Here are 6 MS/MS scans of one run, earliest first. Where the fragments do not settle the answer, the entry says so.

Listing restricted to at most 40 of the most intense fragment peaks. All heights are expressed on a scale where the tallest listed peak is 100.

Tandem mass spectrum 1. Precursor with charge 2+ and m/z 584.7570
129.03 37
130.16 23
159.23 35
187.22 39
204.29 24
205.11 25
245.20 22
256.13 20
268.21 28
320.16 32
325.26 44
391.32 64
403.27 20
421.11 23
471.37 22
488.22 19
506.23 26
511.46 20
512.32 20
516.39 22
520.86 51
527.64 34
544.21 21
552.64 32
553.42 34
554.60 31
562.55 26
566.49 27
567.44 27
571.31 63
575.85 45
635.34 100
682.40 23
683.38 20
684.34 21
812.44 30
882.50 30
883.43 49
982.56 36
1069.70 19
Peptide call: M(ox)GDTLPMPM(diox)K
Posterior probability: 65%
Competing matches: M(ox)GDTLPM(diox)PMK (20%)
Observed mass: 1167.499 Da
Peak assignments for the leading candidate:
| m/z | ion |
|---|---|
| 635.34 | y5 |
| 575.85 | p-H2O²⁺ |
| 187.22 | b2-H2O |
| 129.03 | y1-H2O |
| 320.16 | b3 |
| 506.23 | a5 |
| 205.11 | b2 |
| 421.11 | b4 |
| 516.39 | b5-H2O |
| 403.27 | b4-H2O |
| 511.46 | y9²⁺ |

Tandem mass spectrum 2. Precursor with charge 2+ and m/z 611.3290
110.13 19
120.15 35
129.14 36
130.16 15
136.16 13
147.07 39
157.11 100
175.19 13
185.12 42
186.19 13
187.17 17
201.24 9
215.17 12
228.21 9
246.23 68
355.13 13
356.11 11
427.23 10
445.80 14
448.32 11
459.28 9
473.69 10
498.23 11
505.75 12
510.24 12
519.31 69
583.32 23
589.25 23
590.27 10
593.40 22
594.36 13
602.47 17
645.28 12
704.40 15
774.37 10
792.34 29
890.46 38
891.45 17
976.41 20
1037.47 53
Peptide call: AIFGEK(cam)ASDVK
Posterior probability: 75%
Observed mass: 1220.643 Da
Peak assignments:
| m/z | ion |
|---|---|
| 157.11 | a2 |
| 519.31 | y5 |
| 246.23 | y2 |
| 1037.47 | y9 |
| 185.12 | b2 |
| 147.07 | y1 |
| 890.46 | y8 |
| 129.14 | y1-H2O |
| 120.15 | immonium F |
| 976.41 | b9 |
| 891.45 | y8 isotope |
| 602.47 | p-H2O²⁺ |
| 704.40 | y6 |
| 445.80 | y8²⁺ |
| 448.32 | y4 |
| 774.37 | b7 |
| 228.21 | y2-H2O |

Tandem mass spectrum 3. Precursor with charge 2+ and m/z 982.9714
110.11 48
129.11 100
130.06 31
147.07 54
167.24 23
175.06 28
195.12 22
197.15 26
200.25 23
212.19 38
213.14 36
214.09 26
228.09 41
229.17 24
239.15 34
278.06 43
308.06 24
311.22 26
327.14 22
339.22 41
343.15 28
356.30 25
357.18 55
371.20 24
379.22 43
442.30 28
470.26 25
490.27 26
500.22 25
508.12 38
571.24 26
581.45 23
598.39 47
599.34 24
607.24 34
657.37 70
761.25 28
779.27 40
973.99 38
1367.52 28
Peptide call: KLNIEPNDFN(deam)GDVETMK
Posterior probability: 85%
Competing matches: KLN(deam)IEPNDFNGDVETMK (10%)
Precursor error: +4.3 ppm
From protein: Uncharacterized protein (SPN3US_0029, G5DEC2)
Observed mass: 1963.928 Da
Order taken from the database: K1-N3, I4-E5, P6-N10, G11-D12
Peak assignments for the leading candidate:
| m/z | ion |
|---|---|
| 129.11 | y1-H2O |
| 147.07 | y1 |
| 598.39 | b5 |
| 379.22 | y3 |
| 278.06 | y2 |
| 339.22 | b3-NH3 |
| 779.27 | y7 |
| 973.99 | p-H2O²⁺ |
| 508.12 | y4 |
| 607.24 | y5 |
| 1367.52 | y12 |
| 761.25 | y7-H2O |
| 490.27 | y4-H2O |
| 356.30 | b3 |
| 599.34 | b5 isotope |

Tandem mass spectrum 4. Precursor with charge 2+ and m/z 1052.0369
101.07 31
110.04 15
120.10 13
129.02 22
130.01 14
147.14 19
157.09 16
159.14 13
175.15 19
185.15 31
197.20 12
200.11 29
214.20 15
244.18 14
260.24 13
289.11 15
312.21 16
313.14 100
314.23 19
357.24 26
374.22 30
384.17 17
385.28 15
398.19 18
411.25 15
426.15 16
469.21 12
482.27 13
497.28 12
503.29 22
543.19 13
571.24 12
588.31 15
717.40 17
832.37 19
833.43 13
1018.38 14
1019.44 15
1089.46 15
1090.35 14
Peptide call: LAQIADC(cam)QLAWDTIENIK as its M+1 isotope
Posterior probability: 99%
Observed mass: 2102.059 Da (M+1 peak)
Order taken from the database: L1-A2, D6-L9, T13-I14
Peak assignments:
| m/z | ion |
|---|---|
| 313.14 | b3 |
| 185.15 | b2 |
| 374.22 | y3 |
| 357.24 | y3-NH3 |
| 129.02 | y1-H2O |
| 503.29 | y4 |
| 147.14 | y1 |
| 832.37 | y7 |
| 398.19 | a4 |
| 717.40 | y6 |
| 426.15 | b4 |
| 157.09 | a2 |
| 1089.46 | y9 |
| 1018.38 | y8 |
| 260.24 | y2 |
| 833.43 | y7 isotope |
| 159.14 | immonium W |
| 497.28 | b5 |
| 469.21 | a5 |

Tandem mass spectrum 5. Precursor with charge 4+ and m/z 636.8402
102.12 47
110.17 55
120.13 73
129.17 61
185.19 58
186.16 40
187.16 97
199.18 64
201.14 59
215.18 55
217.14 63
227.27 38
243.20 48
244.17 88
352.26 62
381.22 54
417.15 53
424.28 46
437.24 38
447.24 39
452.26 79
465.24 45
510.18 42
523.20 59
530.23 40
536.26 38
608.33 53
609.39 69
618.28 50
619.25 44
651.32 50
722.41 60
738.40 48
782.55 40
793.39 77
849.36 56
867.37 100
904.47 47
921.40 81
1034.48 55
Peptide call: TLHLADSELSEEALIQALVEHPK as its M+1 isotope
Posterior probability: 80%
Competing matches: TLHLADSQ(deam)LSEEALIQALVEHPK as its M+1 isotope (10%)
Observed mass: 2543.332 Da (M+1 peak)
Peak assignments for the leading candidate:
| m/z | ion |
|---|---|
| 867.37 | b8 |
| 187.16 | a2 |
| 244.17 | y2 |
| 921.40 | y8 |
| 793.39 | y7 |
| 609.39 | y5 |
| 352.26 | b3 |
| 129.17 | y1-H2O |
| 722.41 | y6 |
| 1034.48 | y9 |
| 215.18 | b2 |
| 110.17 | immonium H |
| 381.22 | y3 |
| 651.32 | b6 |
| 738.40 | b7 |
| 465.24 | b4 |
| 510.18 | y4 |
| 782.55 | y14²⁺ |
| 536.26 | b5 |

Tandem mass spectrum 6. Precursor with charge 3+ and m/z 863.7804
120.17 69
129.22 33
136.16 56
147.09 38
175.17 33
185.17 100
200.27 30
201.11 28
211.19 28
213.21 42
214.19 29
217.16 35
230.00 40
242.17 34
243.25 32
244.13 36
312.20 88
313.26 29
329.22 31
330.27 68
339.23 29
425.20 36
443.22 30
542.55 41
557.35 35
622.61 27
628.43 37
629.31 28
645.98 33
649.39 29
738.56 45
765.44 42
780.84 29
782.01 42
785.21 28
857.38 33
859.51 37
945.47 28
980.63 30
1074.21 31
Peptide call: DTLLEQAEQ(deam)GVDYFTIHAGVLLR
Posterior probability: 55%
Competing matches: DTLLEQ(deam)AEQGVDYFTIHAGVLLR (15%)
Observed mass: 2588.319 Da
Peak assignments for the leading candidate:
| m/z | ion |
|---|---|
| 312.20 | b3-H2O |
| 120.17 | immonium F |
| 330.27 | b3 |
| 136.16 | immonium Y |
| 765.44 | y7 |
| 628.43 | y6 |
| 557.35 | y5 |
| 217.16 | b2 |
| 175.17 | y1 |
| 1074.21 | y19²⁺ |
| 443.22 | b4 |
| 780.84 | y14²⁺ |
| 945.47 | y17²⁺ |

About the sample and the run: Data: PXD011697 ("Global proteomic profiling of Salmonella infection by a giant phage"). The sample was sourced from Salmonella phage SPN3US. Sample details: material: cells; medium: M9CA medium with glucose. Protease: trypsin. The mass spectrometer used for acquisition was Orbitrap Fusion Lumos. Fragment m/z values are accurate only to about 0.5.